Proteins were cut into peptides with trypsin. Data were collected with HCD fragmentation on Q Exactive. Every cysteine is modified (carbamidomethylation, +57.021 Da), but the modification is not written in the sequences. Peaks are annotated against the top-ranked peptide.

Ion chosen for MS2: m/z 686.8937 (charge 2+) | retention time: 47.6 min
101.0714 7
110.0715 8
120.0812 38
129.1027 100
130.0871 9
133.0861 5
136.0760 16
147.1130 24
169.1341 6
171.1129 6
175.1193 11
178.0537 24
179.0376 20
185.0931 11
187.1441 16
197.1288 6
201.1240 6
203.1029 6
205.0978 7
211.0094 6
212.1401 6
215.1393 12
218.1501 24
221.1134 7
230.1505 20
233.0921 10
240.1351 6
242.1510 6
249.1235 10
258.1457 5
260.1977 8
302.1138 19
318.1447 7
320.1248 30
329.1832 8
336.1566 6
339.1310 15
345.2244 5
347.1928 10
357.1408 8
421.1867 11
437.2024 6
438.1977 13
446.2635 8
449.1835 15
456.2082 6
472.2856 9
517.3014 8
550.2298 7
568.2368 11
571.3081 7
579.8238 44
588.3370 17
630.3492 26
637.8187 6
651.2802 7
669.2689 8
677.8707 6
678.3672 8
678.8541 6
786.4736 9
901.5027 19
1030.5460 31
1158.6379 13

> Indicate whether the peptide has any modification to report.
No modifications to list.

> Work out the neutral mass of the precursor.
The expression (m/z − 1.00728) × 2 evaluates to 1371.773 Da.

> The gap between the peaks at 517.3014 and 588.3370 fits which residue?
Spacing 71.0356 -> alanine (A), residue mass 71.0371.

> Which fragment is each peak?
y1 +K 147.1130 | y2 +A 218.1501 | y3 +E 347.1928 | y4 +V 446.2635 | y5 +A 517.3014 | y6 +A 588.3370 | y8 +VV 786.4736 | y9 +D 901.5027 | y10 +E 1030.5460 | y11 +K 1158.6379 | y11^2 579.8238 | y12^2 +T 630.3492 | b2 +IT 215.1393 | y1-H2O 129.1027 | y1-NH3 130.0871 | y2-NH3 201.1240 | y3-H2O 329.1832 | y6-NH3 571.3081 | b2-H2O 197.1288 | a2 187.1441 | parent-NH3^2 678.3672 | internal-VAA 242.1510

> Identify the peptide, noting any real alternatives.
{"ITKEDVVAAVEAK": "high"}

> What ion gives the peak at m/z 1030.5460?
Peak at m/z 1030.5460, assigned y10: the last 10 residues (EDVVAAVEAK), charge 1+.

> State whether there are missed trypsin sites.
Count: 1. Location: after K3.

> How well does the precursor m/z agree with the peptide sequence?
From the calculated m/z, 686.8877, an error of +8.7 ppm follows.